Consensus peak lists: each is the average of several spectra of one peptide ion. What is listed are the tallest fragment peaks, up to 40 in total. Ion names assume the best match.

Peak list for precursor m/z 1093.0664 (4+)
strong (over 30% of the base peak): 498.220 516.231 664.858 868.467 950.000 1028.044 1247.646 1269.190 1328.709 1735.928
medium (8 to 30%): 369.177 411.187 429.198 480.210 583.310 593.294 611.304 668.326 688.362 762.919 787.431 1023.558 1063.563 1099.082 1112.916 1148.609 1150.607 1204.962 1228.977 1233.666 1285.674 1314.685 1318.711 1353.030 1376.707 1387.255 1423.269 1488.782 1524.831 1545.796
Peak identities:
1328.709 → y(12)
868.467 → y(16)^2
498.220 → b(5)-H2O
664.858 → y(12)^2
1247.646 → y(36)^3
1735.928 → y(16)
950.000 → y(17)^2
1269.190 → y(25)^2
1028.044 → y(19)^2
516.231 → b(5)
1099.082 → y(21)^2
762.919 → y(14)^2
411.187 → b(4)-H2O
1063.563 → y(20)^2
1233.666 → y(24)^2
1524.831 → y(14)
1545.796 → y(30)^2
1148.609 → y(22)^2
611.304 → b(6)-H2O
1387.255 → y(27)^2
1318.711 → y(26)^2
1023.558 → y(9)
668.326 → b(7)-H2O
1204.962 → y(34)^3
1150.607 → y(33)^3
429.198 → b(4)
787.431 → y(7)
688.362 → y(6)
1112.916 → y(32)^3
Assignment: EIADSIGAYLFVDMAHVAGLVAAGVYPNPVPHAHVVTTTTHK (confidence 99%)
Explained intensity: 82%
Bonds covered: 22 of 41
Organism: Escherichia coli
Order not shown by the fragments: E1-D4, G7-A8, F11-V12, D13-A15, G19-L20, G24-V25, P27-N28, P29-V30, P31-A33, H34-V35, T37-K42

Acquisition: The material is from Escherichia coli. Ions fragmented via HCD.